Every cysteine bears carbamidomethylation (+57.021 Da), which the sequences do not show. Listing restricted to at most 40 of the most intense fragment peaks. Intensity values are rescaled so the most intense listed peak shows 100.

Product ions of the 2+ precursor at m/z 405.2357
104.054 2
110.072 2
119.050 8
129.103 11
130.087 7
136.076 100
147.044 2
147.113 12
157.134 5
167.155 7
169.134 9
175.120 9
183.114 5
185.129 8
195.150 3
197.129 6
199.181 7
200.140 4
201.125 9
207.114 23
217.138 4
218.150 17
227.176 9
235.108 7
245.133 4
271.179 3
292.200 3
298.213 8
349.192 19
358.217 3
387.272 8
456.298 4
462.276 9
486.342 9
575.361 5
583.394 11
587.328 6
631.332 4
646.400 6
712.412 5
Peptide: YAIIMAK
Estimated confidence: firm
Could also be: n/a
Mods: none | Formula: C38H64N8O9S | Error: +6.4 ppm | Cleavages seen: 6 of 6 | Observed mass: 808.457 Da
Peak assignments: {"immonium M": 104.054, "y1-18": 129.103, "y1-17": 130.087, "immonium Y": 136.076, "y1": 147.113, "internal AI-28": 157.134, "internal AI": 185.129, "internal II-28": 199.181, "y2-18": 200.140, "y2-17": 201.125, "a2": 207.114, "internal IM-28": 217.138, "y2": 218.150, "internal II": 227.176, "b2": 235.108, "internal IM": 245.133, "internal AII": 298.213, "y3": 349.192, "internal IIM": 358.217, "y4": 462.276, "y5": 575.361, "y6": 646.400}

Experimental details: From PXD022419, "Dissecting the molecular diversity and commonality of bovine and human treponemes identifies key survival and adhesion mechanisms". Recorded for this sample: material: cell pellet. Protein digestion was performed with trypsin. MS used: Q Exactive.